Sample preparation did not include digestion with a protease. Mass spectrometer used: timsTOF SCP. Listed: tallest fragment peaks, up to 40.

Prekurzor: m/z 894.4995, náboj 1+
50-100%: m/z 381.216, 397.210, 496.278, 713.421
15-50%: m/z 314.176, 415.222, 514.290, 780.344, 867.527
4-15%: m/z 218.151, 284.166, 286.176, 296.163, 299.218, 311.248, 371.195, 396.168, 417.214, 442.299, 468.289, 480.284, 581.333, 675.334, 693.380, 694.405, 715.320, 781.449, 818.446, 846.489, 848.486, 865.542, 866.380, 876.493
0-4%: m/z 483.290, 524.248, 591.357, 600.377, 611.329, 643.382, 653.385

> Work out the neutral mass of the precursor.
The m/z less the proton mass (1.00728), all multiplied by 1, is 893.492 Da.

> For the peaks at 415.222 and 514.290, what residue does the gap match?
gap=99.068; residue=valine (V); residue mass=99.068

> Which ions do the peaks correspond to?
286.176: a3
314.176: b3
381.216: y3
397.210: b4-H2O
415.222: b4
442.299: internal LTVK
480.284: y4
496.278: b5-H2O
514.290: b5
581.333: y5
713.421: b7
781.449: y7
876.493: p-H2O

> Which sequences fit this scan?
[Acetyl]-ASLTVKAY [0.99]